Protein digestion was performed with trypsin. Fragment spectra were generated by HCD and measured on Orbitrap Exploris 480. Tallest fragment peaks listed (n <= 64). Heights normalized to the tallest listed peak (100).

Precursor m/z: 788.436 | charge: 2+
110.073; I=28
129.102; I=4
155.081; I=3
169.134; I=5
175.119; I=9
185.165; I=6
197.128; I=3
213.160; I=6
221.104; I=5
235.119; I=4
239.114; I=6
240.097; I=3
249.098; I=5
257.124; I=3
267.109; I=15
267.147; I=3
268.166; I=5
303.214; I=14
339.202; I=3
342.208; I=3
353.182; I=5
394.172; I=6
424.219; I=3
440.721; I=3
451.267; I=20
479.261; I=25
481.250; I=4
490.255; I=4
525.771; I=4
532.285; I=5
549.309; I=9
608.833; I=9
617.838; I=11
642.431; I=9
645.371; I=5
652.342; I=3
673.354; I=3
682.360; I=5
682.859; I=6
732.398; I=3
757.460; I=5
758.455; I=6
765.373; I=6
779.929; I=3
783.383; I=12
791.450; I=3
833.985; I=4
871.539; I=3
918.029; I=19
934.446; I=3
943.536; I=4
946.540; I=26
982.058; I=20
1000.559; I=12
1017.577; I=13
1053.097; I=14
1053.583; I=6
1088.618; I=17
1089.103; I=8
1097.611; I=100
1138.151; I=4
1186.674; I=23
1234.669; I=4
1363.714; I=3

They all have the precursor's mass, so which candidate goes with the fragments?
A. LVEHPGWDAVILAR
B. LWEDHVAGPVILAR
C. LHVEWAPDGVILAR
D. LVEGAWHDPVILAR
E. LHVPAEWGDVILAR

(A)
Counting the matched b and y ions gives 14 for A, 1 for B, 4 for C, 7 for D and 1 for E.

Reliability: near certain
Ions assigned: [(1097.611, "y10"), (110.073, "immonium H"), (479.261, "b4"), (451.267, "a4"), (267.109, "int. EH"), (1000.559, "y9"), (617.838, "y11²⁺"), (608.833, "y11-H2O²⁺"), (642.431, "y6"), (175.119, "y1"), (549.309, "y10²⁺"), (185.165, "a2"), (682.859, "y12²⁺+i"), (213.160, "b2"), (239.114, "int. EH-CO"), (682.360, "y12²⁺"), (757.460, "y7"), (249.098, "int. EH-H2O"), (1234.669, "y11"), (943.536, "y8"), (235.119, "int. HP"), (673.354, "y12-H2O²⁺"), (779.929, "precursor-NH3²⁺"), (155.081, "int. PG"), (1363.714, "y12"), (934.446, "b8")]
Apparently also in the isolation window: QQLAGPGMPVAAAAGPAPVRENSILLIGGDKR, 4+, precursor 789.44. Ions: b2 257.124, y2 303.214, y5 532.285, y6 645.371, b7 652.342, y7 758.455, b8 783.383, y8 871.539